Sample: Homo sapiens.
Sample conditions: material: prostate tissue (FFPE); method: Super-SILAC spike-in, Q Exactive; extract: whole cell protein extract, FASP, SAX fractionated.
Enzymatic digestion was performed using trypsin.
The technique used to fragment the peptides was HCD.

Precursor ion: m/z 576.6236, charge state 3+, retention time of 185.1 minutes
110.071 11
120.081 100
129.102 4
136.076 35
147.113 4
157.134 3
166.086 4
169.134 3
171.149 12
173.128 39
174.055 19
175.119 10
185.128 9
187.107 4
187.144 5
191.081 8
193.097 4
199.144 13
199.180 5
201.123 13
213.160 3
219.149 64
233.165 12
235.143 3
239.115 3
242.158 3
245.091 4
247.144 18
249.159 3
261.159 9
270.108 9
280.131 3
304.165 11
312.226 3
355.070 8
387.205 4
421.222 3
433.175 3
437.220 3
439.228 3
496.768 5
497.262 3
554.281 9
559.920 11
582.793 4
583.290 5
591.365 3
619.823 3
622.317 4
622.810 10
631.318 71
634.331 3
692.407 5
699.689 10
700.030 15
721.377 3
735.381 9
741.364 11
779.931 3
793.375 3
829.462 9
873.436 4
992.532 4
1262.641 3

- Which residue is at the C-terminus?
  Arginine, written R.

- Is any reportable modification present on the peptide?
  Yes, it bears deamidation on N7.

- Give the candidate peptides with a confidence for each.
  FVGYPGN[Deamidated]YHTLFGVR, firm

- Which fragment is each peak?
  175.119 is y1 | 591.365 is y5 | 692.407 is y6 | 829.462 is y7 | 992.532 is y8 | 496.768 is y8(2+) | 554.281 is y9(2+) | 582.793 is y10(2+) | 631.318 is y11(2+) | 741.364 is y13(2+) | 247.144 is b2 | 304.165 is b3 | 622.317 is y11-18(2+) | 622.810 is y11-17(2+) | 219.149 is a2 | 233.165 is int. LF-28 | 239.115 is int. HT | 261.159 is int. LF | 270.108 is int. PGN[Deamidated] | 110.071 is Imm-H | 120.081 is Imm-F | 136.076 is Imm-Y | 583.290 is y10(2+) iso1